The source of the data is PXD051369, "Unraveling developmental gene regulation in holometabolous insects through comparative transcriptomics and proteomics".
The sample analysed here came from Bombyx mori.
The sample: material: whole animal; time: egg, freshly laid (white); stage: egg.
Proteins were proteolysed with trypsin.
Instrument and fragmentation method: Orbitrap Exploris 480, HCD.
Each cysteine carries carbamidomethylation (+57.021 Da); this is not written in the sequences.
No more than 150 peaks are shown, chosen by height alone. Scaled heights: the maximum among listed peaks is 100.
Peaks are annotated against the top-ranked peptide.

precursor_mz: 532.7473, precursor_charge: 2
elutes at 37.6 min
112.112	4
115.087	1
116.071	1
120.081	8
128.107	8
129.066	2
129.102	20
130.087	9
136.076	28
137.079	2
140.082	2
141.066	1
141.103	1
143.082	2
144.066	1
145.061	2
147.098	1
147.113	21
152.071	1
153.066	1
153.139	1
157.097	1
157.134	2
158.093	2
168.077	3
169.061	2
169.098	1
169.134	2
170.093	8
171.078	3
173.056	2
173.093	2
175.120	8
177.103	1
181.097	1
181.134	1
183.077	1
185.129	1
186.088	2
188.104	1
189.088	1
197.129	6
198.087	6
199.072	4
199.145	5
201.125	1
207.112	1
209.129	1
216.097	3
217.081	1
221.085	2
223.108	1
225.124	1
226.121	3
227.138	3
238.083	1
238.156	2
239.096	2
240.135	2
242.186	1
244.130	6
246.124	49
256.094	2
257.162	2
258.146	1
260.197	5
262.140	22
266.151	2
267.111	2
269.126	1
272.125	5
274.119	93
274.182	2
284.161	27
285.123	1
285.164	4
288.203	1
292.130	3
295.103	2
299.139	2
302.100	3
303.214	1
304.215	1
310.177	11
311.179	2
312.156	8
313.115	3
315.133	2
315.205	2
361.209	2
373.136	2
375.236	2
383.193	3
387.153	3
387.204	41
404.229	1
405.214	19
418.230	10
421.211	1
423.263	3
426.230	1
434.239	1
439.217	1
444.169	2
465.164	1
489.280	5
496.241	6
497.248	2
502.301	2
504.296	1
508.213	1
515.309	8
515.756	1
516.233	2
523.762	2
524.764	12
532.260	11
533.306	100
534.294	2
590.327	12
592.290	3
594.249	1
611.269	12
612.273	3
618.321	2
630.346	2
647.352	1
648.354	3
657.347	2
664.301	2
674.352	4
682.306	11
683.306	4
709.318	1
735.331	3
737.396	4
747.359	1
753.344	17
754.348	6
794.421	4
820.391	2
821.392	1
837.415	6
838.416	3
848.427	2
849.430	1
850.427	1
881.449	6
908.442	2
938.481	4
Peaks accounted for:
immonium Y: 136.076
y(1): 147.113
y(1)-H2O: 129.102
y(2): 310.177
y(1)-NH3: 130.087
b(3)-H2O: 312.156
y(4): 496.241
b(2)-H2O: 199.072
y(7): 735.331
b(4)-H2O: 383.193
immonium Y 13C: 137.079
y(6): 664.301
y(4) 13C: 497.248
y(2) 13C: 311.179
a(2): 189.088
y(3): 439.217
b(2): 217.081
y(3)-H2O: 421.211
Ranked matches:
#1 DTIAAN(-17.03)GEYK	0.75
#2 another sequence or form	0.25